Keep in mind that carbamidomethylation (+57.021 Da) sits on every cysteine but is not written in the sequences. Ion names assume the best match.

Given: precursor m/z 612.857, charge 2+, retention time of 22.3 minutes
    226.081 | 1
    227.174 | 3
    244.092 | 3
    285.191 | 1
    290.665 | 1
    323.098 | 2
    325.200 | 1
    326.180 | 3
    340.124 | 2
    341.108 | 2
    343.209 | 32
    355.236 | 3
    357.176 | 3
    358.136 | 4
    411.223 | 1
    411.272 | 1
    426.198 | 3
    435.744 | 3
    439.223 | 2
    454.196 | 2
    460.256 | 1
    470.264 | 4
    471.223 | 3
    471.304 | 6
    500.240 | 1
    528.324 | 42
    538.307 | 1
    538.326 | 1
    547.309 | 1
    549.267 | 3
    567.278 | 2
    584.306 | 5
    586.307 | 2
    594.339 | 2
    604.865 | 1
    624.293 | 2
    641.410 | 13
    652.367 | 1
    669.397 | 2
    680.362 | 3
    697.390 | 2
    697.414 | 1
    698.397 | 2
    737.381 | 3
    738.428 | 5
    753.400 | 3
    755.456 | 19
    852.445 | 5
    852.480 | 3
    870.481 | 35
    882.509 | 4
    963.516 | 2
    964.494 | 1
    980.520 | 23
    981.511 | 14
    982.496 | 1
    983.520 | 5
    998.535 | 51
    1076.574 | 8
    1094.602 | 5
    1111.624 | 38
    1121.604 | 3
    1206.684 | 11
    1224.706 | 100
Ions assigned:
- y3, 343.209
- y4, 471.304
- y5, 528.324
- y6, 641.410
- y7, 755.456
- y8, 870.481
- y8^2+, 435.744
- y9, 998.535
- y10, 1111.624
- b2, 227.174
- b3, 355.236
- b4, 470.264
- b5, 584.306
- b6, 697.390
- b8, 882.509
- y3-H2O, 325.200
- y3-NH3, 326.180
- y7-NH3, 738.428
- y8-H2O, 852.480
- y9-H2O, 980.520
- y9-NH3, 981.511
- y10-NH3, 1094.602
- y10-H2O^2+, 547.309
- b5-NH3, 567.278
- b6-NH3, 680.362
- b7-NH3, 737.381
- a6, 669.397
- prec, 1224.706
- int(QD), 244.092
- int(LQD), 357.176
- int(QDN), 358.136
- int(LQDN), 471.223
Peptide: LLQDNLGKPAR
Match confidence: 99%
Mods: none
Theoretical neutral mass: 1223.6986 Da
Bond coverage: 8 of 10
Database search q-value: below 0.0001
Protein: Lipoprotein (CCNA_02379, A0A0H3CBX8)
Position in protein: 87-97
Residues the ladder does not order: P9-R11

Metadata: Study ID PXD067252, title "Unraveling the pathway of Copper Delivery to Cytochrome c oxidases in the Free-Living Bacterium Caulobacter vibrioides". Source species: Caulobacter vibrioides NA1000. Sample conditions: strain: NA1000; material: whole cells. Protein cleavage by trypsin. Measured on timsTOF Pro.